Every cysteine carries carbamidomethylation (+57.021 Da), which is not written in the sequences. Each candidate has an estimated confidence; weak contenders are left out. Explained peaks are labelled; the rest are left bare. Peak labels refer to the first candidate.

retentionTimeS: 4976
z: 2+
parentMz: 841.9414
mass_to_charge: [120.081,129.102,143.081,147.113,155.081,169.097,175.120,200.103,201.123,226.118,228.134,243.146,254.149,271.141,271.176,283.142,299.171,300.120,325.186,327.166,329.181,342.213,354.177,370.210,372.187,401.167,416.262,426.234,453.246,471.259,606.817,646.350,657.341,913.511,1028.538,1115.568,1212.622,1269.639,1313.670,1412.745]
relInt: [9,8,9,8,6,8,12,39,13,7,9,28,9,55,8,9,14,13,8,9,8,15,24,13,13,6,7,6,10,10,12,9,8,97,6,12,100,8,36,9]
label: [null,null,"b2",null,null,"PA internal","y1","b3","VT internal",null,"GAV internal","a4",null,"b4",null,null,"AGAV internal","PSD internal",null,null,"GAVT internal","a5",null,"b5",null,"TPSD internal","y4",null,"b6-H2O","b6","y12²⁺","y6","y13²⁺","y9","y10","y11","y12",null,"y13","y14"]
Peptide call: AAGAVTPSDPAVTEAVAR [99%]
Mods: none
Calculated mass: 1681.8635 Da
Bonds covered: 11 of 17
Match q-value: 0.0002
From protein: Trans-sialidase (unc-44, Q17489)
Location: 185-202
Protein's organism: Caenorhabditis elegans
Residues whose order the peaks leave open: P10-V12, T13-E14, A15-A17

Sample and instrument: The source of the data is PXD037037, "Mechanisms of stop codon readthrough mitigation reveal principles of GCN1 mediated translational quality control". The study covers Caenorhabditis elegans and Homo sapiens. The protease here was trypsin. Spectra were recorded on Q Exactive HF using HCD fragmentation.